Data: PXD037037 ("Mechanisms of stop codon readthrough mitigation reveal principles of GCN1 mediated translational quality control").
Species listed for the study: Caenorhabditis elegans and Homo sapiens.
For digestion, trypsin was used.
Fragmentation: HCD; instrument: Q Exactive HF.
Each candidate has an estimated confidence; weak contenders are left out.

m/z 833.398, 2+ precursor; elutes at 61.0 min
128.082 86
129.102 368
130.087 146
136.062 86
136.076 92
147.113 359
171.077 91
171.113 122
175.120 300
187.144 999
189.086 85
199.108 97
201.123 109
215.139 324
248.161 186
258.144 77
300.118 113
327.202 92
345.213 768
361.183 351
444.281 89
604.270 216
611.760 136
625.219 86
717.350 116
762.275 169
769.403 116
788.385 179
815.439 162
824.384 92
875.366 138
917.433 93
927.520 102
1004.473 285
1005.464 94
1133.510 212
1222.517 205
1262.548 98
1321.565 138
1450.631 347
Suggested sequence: EDENHHIFAEVPTK
Reliability: 0.99
Not ruled out: none
PTMs: none; Share of listed intensity explained: 38%; Backbone bonds with an ion: 7 of 13; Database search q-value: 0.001; Precursor neutral mass: 1664.781 Da
Interpreted peaks:
128.082 86 ?
129.102 368 y1-H2O
130.087 146 y1-NH3
136.062 86 ?
136.076 92 ?
147.113 359 y1
171.077 91 ?
171.113 122 ?
175.120 300 ?
187.144 999 ?
189.086 85 ?
199.108 97 ?
201.123 109 ?
215.139 324 ?
248.161 186 y2
258.144 77 ?
300.118 113 ?
327.202 92 y3-H2O
345.213 768 y3
361.183 351 ?
444.281 89 y4
604.270 216 ?
611.760 136 b10 2+
625.219 86 b5
717.350 116 ?
762.275 169 b6
769.403 116 ?
788.385 179 ?
815.439 162 ?
824.384 92 precursor-H2O 2+
875.366 138 b7
917.433 93 ?
927.520 102 ?
1004.473 285 ?
1005.464 94 ?
1133.510 212 ?
1222.517 205 b10
1262.548 98 ?
1321.565 138 b11
1450.631 347 ?
Probable second peptide in the scan: TISTEESEAIQDGER [z=2] - 175.120 y1, 215.139 b2, 361.183 y3, 604.270 y5, 717.350 y6, 788.385 y7, 917.433 y8, 1133.510 y10, 1262.548 y11, 1450.631 y13